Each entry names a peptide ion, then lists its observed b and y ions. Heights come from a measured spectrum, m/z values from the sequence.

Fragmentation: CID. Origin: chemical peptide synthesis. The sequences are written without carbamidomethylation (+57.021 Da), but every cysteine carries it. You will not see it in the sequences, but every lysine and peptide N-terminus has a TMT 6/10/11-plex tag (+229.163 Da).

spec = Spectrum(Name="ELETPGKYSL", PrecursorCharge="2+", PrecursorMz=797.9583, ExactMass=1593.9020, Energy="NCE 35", m_z=[359.213, 447.268, 472.297, 601.339, 607.363, 618.855, 688.895, 702.387, 732.411, 739.455, 856.461, 893.529, 994.577, 1123.620, 1236.704], rel_int=[32, 2, 23, 76, 35, 2, 51, 59, 45, 7, 4, 100, 56, 24, 25], ann=["b1", "y6(2+)", "b2", "b3", "b7(2+)", "y9(2+)", "b8(2+)", "b4", "b9(2+)", "y4", "b6", "y6", "y7", "y8", "y9"])

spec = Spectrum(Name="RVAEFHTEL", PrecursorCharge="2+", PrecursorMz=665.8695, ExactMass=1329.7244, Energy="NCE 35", m_z=[343.213, 386.271, 416.748, 485.340, 499.251, 535.801, 556.377, 600.322, 646.320, 685.419, 832.488, 945.468, 969.547], rel_int=[2, 4, 2, 29, 5, 16, 6, 100, 8, 20, 11, 2, 9], ann=["b4(2+)", "b1", "b5(2+)", "b2", "y4", "b7(2+)", "b3", "b8(2+)", "y5", "b4", "b5", "y8", "b6"])

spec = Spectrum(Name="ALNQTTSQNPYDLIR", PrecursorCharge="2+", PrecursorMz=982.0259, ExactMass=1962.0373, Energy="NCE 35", m_z=[288.203, 301.207, 401.287, 414.291, 516.314, 528.334, 656.393, 679.377, 757.441, 775.384, 776.430, 831.926, 858.488, 890.473, 945.520, 1018.532, 1073.579, 1105.564, 1187.622, 1206.611, 1284.675, 1307.659, 1435.718, 1447.738, 1549.760, 1562.765, 1662.845, 1675.849, 1788.933], rel_int=[2, 16, 75, 27, 11, 34, 42, 5, 36, 2, 82, 3, 37, 44, 23, 14, 44, 47, 100, 52, 2, 59, 17, 9, 43, 78, 29, 12, 22], ann=["y2", "b1", "y3", "b2", "y4", "b3", "b4", "y5", "b5", "y13(2+)", "y6", "y14(2+)", "b6", "y7", "b7", "y8", "b8", "y9", "b9", "y10", "b10", "y11", "y12", "b11", "y13", "b12", "y14", "b13", "b14"])

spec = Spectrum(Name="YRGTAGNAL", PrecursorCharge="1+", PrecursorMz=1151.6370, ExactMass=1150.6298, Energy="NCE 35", m_z=[393.234, 546.288, 549.335, 603.310, 606.356, 707.404, 759.411, 778.441, 835.462, 949.505, 1020.542], rel_int=[20, 3, 72, 4, 12, 10, 29, 16, 23, 81, 100], ann=["b1", "y6", "b2", "y7", "b3", "b4", "y8", "b5", "b6", "b7", "b8"])

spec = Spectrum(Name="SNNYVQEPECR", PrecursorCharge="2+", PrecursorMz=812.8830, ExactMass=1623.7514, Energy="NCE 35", m_z=[317.202, 335.150, 431.245, 545.288, 561.245, 690.288, 708.351, 818.346, 917.415, 935.478, 1064.521, 1080.478, 1161.574, 1194.521, 1290.616, 1308.564, 1450.647], rel_int=[4, 36, 5, 17, 85, 10, 47, 2, 17, 35, 100, 10, 1, 5, 26, 7, 6], ann=["b1", "y2", "b2", "b3", "y4", "y5", "b4", "y6", "y7", "b6", "b7", "y8", "b8", "y9", "b9", "y10", "b10"])

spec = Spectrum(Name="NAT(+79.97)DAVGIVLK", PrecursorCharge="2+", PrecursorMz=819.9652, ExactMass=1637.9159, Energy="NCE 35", m_z=[344.213, 376.276, 415.250, 429.305, 464.823, 489.360, 522.337, 588.428, 596.264, 612.844, 648.362, 701.512, 711.291, 758.534, 782.328, 857.602, 881.397, 928.639, 938.418, 1043.666, 1051.502, 1150.571, 1224.680, 1263.655, 1295.717], rel_int=[13, 71, 14, 2, 1, 35, 2, 44, 8, 55, 9, 18, 66, 83, 37, 29, 39, 100, 9, 73, 19, 18, 4, 21, 5], ann=["b1", "y1", "b2", "y6(2+)", "y7(2+)", "y2", "y8(2+)", "y3", "b3", "y9(2+)", "y10(2+)", "y4", "b4", "y5", "b5", "y6", "b6", "y7", "b7", "y8", "b8", "b9", "y9", "b10", "y10"])

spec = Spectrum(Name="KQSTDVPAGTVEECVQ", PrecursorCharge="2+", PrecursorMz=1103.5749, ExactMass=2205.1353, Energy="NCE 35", m_z=[587.428, 643.379, 671.890, 715.487, 722.414, 763.329, 771.948, 802.519, 836.470, 900.991, 903.566, 921.398, 981.006, 1018.593, 1030.540, 1089.488, 1117.662, 1188.557, 1214.714, 1285.752, 1342.773, 1443.821, 1542.889, 1671.932, 1800.974], rel_int=[6, 3, 3, 4, 7, 9, 9, 3, 28, 36, 4, 2, 53, 100, 59, 12, 56, 12, 2, 12, 4, 5, 8, 3, 4], ann=["b1", "b8(2+)", "b9(2+)", "b2", "b10(2+)", "y6", "b11(2+)", "b3", "b12(2+)", "b13(2+)", "b4", "y8", "b14(2+)", "b5", "b15(2+)", "y10", "b6", "y11", "b7", "b8", "b9", "b10", "b11", "b12", "b13"])

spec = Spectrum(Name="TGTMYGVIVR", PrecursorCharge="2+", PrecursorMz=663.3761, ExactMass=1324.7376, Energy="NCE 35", m_z=[272.184, 274.187, 331.218, 387.271, 388.239, 486.340, 489.287, 543.361, 620.328, 706.425, 783.391, 837.465, 840.412, 938.513, 939.481, 995.534, 1052.565, 1151.633], rel_int=[2, 4, 15, 6, 10, 4, 24, 18, 26, 21, 18, 24, 59, 19, 100, 52, 64, 55], ann=["y5(2+)", "y2", "b1", "y3", "b2", "y4", "b3", "y5", "b4", "y6", "b5", "y7", "b6", "y8", "b7", "y9", "b8", "b9"])

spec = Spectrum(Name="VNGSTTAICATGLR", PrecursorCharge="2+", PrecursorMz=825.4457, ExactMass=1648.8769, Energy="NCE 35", m_z=[329.239, 345.224, 395.716, 431.234, 443.282, 446.272, 500.303, 517.309, 532.282, 575.798, 587.335, 604.309, 661.330, 677.340, 688.383, 789.430, 790.424, 860.468, 861.461, 962.509, 973.552, 1063.556, 1133.582, 1150.589, 1204.619, 1207.610, 1305.667, 1321.653, 1362.688, 1475.773], rel_int=[61, 9, 4, 6, 21, 7, 25, 12, 3, 3, 23, 1, 3, 21, 35, 26, 23, 56, 54, 30, 55, 31, 21, 26, 18, 36, 13, 100, 7, 12], ann=["b1", "y3", "y7(2+)", "y8(2+)", "b2", "y4", "b3", "y5", "y10(2+)", "y11(2+)", "b4", "y12(2+)", "y13(2+)", "y6", "b5", "b6", "y7", "b7", "y8", "y9", "b8", "y10", "b9", "y11", "b10", "y12", "b11", "y13", "b12", "b13"])

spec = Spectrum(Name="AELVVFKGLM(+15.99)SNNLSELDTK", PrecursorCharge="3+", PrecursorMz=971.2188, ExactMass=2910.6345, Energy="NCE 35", m_z=[376.276, 430.250, 477.323, 543.334, 592.350, 623.402, 642.402, 651.913, 705.434, 708.455, 741.471, 781.973, 834.477, 882.510, 888.539, 921.509, 939.532, 996.074, 1012.559, 1034.593, 1039.590, 1104.111, 1135.627, 1148.636, 1160.653, 1218.167, 1241.703, 1245.797, 1349.711], rel_int=[9, 18, 82, 18, 18, 27, 27, 9, 18, 36, 18, 18, 18, 9, 9, 36, 27, 18, 9, 9, 9, 27, 18, 9, 18, 100, 18, 18, 9], ann=["y1", "b2", "y2", "b3", "y3", "b7(2+)", "b4", "b8(2+)", "y4", "b9(2+)", "b5", "b10(2+)", "y5", "b12(2+)", "b6", "y6", "b13(2+)", "b14(2+)", "y14(2+)", "y7", "b15(2+)", "b16(2+)", "y16(2+)", "y8", "b17(2+)", "b18(2+)", "y18(2+)", "b7", "y10"])

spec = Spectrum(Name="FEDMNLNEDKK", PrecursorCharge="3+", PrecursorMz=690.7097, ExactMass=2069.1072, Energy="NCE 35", m_z=[367.270, 376.276, 377.239, 424.784, 489.305, 506.281, 546.327, 602.869, 621.308, 659.890, 725.410, 733.534, 752.349, 782.924, 847.445, 848.561, 866.392, 977.603, 979.476, 1091.646, 1093.519, 1204.730, 1222.561, 1337.588], rel_int=[100, 9, 7, 16, 6, 10, 9, 6, 51, 8, 78, 5, 3, 13, 21, 10, 8, 2, 3, 3, 3, 1, 10, 24], ann=["y2(2+)", "y1", "b1", "y3(2+)", "y4(2+)", "b2", "y5(2+)", "y6(2+)", "b3", "y7(2+)", "y8(2+)", "y2", "b4", "y9(2+)", "y10(2+)", "y3", "b5", "y4", "b6", "y5", "b7", "y6", "b8", "b9"])

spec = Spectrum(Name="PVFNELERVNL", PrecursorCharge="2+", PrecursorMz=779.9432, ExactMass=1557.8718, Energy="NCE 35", m_z=[426.291, 501.314, 567.301, 573.360, 607.840, 630.357, 657.374, 687.403, 714.396, 743.441, 816.445, 872.484, 929.529, 986.527, 1058.572, 1133.595, 1232.663, 1313.741], rel_int=[11, 12, 16, 7, 17, 4, 17, 6, 100, 15, 20, 4, 11, 9, 17, 15, 3, 2], ann=["b2", "y4", "y9(2+)", "b3", "b8(2+)", "y5", "b9(2+)", "b4", "b10(2+)", "y6", "b5", "y7", "b6", "y8", "b7", "y9", "y10", "b9"])

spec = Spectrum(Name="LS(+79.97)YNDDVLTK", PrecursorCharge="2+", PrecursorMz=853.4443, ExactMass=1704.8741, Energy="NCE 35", m_z=[376.276, 689.476, 804.503, 902.386, 919.530, 1017.413, 1033.573, 1196.636], rel_int=[1, 3, 100, 1, 2, 1, 1, 2], ann=["y1", "y4", "y5", "b5", "y6", "b6", "y7", "y8"])